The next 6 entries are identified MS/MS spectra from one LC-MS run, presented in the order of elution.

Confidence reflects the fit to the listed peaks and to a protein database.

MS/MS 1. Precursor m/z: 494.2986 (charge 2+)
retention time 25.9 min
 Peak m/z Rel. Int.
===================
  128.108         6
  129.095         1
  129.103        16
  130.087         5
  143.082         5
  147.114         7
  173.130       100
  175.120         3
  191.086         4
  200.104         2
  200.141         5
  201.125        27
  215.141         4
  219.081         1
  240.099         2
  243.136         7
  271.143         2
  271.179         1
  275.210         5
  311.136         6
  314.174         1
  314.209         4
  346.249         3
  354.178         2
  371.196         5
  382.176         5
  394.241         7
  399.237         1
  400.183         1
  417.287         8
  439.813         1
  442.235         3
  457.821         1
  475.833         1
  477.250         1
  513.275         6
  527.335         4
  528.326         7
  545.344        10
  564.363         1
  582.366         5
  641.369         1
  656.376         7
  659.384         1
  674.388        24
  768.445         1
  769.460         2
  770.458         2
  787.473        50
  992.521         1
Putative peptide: SILEQAAKK (0.99)
Calculated mass: 986.5760 Da
Annotated peaks:
129.103 y1-18
130.087 y1-17
143.082 internal-AA
147.114 y1
173.130 a2
200.104 internal-QA
200.141 internal-AK
201.125 b2
215.141 internal-LE-28
243.136 internal-LE
271.143 internal-QAA
271.179 internal-AAK
275.210 y2
314.209 b3
346.249 y3
371.196 internal-LEQ
394.241 y7^2+
399.237 internal-QAAK
400.183 internal-EQAA
417.287 y4
442.235 internal-LEQA
545.344 y5
656.376 y6-18
674.388 y6
769.460 y7-18
787.473 y7

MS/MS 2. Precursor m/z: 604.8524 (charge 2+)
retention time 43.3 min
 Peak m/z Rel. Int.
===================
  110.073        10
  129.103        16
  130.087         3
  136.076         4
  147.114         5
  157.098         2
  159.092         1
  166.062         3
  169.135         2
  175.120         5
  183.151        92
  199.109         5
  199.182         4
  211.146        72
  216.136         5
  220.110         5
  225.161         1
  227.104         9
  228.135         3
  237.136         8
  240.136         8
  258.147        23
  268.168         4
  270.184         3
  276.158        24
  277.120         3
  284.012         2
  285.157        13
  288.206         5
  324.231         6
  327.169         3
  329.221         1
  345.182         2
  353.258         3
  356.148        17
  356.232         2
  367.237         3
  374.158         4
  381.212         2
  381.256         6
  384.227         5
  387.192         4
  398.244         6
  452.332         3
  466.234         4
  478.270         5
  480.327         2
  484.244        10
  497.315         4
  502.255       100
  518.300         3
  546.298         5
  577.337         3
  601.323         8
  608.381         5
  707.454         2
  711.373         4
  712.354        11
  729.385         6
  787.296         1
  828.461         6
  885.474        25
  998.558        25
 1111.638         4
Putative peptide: PLIGVQVPEEK (0.99)
Calculated mass: 1207.6812 Da
Annotated peaks:
129.103 y1-18
130.087 y1-17
147.114 y1
157.098 internal-GV
183.151 a2
199.109 internal-PE-28
211.146 b2
227.104 internal-PE
228.135 internal-VQ
258.147 y2-18
270.184 internal-IGV
276.158 y2
285.157 internal-GVQ
324.231 b3
353.258 a4
356.148 internal-PEE
381.256 b4
384.227 internal-GVQV
387.192 y3-18
398.244 internal-IGVQ
480.327 b5
484.244 y4-18
502.255 y4
601.323 y5
608.381 b6
707.454 b7
711.373 y6-18
712.354 y6-17
729.385 y6
828.461 y7
885.474 y8
998.558 y9
1111.638 y10

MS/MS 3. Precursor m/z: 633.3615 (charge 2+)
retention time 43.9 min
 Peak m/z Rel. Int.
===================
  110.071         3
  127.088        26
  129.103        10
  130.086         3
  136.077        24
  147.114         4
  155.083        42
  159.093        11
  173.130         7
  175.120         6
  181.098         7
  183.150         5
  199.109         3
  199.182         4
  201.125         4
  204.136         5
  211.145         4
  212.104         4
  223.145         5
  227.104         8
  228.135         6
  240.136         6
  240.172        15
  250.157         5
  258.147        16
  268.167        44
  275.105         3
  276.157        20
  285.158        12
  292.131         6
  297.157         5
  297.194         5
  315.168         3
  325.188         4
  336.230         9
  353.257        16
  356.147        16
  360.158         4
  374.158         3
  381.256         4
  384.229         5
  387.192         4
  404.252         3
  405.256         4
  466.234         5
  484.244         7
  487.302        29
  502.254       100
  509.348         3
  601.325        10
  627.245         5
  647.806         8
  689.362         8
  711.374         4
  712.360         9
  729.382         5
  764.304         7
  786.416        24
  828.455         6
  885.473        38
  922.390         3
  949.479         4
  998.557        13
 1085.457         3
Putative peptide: GPLIGVQVPEEK (0.99)
Calculated mass: 1264.7027 Da
Annotated peaks:
127.088 a2
129.103 y1-18
130.086 y1-17
147.114 y1
155.083 b2
183.150 internal-PL-28
199.109 internal-PE-28
211.145 internal-PL
227.104 internal-PE
228.135 internal-VQ
240.172 a3
250.157 b3-18
258.147 y2-18
268.167 b3
276.157 y2
285.158 internal-GVQ
325.188 internal-QVP
353.257 a4
356.147 internal-PEE
381.256 b4
384.229 internal-GVQV
387.192 y3-18
484.244 y4-18
502.254 y4
601.325 y5
711.374 y6-18
712.360 y6-17
729.382 y6
828.455 y7
885.473 y8
998.557 y9

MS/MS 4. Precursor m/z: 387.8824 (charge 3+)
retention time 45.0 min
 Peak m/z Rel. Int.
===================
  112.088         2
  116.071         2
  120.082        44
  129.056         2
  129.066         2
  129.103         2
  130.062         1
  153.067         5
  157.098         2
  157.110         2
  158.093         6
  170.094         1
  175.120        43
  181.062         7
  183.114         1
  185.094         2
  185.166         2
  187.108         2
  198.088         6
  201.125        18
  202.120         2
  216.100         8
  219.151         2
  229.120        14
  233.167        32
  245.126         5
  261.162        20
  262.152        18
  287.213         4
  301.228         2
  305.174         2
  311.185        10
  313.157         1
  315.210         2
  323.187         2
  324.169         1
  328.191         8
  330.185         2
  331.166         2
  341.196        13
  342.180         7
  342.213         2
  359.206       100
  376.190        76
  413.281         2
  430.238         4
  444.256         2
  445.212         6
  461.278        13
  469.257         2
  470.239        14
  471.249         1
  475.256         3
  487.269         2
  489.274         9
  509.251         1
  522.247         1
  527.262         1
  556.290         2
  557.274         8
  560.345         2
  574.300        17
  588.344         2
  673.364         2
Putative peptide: FLDLVSQPSR (0.99)
Calculated mass: 1160.6190 Da
Annotated peaks:
112.088 imm(R-17)
120.082 imm(F)
157.098 internal-PS-28
157.110 y1-18
158.093 y1-17
175.120 y1
185.094 internal-PS
187.108 internal-VS
198.088 internal-SQ-18
201.125 internal-LD-28
216.100 internal-SQ
229.120 internal-LD
233.167 a2
245.126 y2-17
261.162 b2
262.152 y2
328.191 internal-DLV
341.196 y3-18
342.180 y3-17
359.206 y3
376.190 b3
461.278 a4
469.257 y4-18
470.239 y4-17
487.269 y4
489.274 b4
556.290 y5-18
557.274 y5-17
560.345 a5
574.300 y5
588.344 b5
673.364 y6

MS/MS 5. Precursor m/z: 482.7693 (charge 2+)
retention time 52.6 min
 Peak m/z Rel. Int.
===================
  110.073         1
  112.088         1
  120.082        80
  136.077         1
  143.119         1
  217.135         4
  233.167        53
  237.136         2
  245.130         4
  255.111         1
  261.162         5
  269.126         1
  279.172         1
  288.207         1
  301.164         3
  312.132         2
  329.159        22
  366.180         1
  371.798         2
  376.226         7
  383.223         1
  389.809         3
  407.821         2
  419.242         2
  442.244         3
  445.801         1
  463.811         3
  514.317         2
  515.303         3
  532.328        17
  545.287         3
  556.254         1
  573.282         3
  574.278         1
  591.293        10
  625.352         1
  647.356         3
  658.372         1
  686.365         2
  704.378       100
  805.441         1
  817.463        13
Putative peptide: FLGDRPFL (0.99)
Calculated mass: 963.5178 Da
Annotated peaks:
112.088 imm(R-17)
120.082 imm(F)
217.135 internal-PF-28
233.167 a2
245.130 internal-PF
261.162 b2
279.172 y2
329.159 internal-GDR
376.226 y3
442.244 internal-LGDR
514.317 y4-18
515.303 y4-17
532.328 y4
647.356 y5
658.372 a6
686.365 b6
704.378 y6
817.463 y7

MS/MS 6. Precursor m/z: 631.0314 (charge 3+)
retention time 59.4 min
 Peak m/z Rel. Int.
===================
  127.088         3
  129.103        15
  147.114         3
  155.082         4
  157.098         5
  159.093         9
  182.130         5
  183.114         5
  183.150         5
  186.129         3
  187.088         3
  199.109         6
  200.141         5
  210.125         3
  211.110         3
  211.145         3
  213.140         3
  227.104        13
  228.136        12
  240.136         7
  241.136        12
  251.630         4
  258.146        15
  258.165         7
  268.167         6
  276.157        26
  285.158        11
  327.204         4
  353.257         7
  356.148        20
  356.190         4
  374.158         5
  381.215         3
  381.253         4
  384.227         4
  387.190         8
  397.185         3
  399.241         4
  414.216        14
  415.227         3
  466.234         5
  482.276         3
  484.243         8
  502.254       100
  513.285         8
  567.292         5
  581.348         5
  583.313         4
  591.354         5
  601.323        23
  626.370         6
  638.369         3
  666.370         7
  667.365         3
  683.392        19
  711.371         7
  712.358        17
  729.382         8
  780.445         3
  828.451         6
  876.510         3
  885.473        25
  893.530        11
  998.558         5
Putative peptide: WVQVLGPLIGVQVPEEK (0.99)
Calculated mass: 1890.0615 Da
Annotated peaks:
127.088 internal-GP-28
129.103 y1-18
147.114 y1
155.082 internal-GP
157.098 internal-GV
159.093 imm(W)
183.150 internal-PL-28
199.109 internal-PE-28
200.141 internal-VQ-28
211.145 internal-PL
227.104 internal-PE
228.136 internal-VQ
251.630 y4^2+
258.146 y2-18
258.165 a2
268.167 internal-LGP
276.157 y2
285.158 internal-GVQ
327.204 internal-VQV
356.148 internal-PEE
356.190 y6-18^2+
381.253 internal-LGPL
384.227 internal-GVQV
387.190 y3-18
397.185 b3-17
414.216 b3
484.243 y4-18
502.254 y4
513.285 b4
583.313 y5-18
601.323 y5
626.370 b5
666.370 b6-17
683.392 b6
711.371 y6-18
712.358 y6-17
729.382 y6
780.445 b7
828.451 y7
876.510 b8-17
885.473 y8
893.530 b8
998.558 y9

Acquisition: organism=Homo sapiens. The technique used to fragment the peptides was HCD.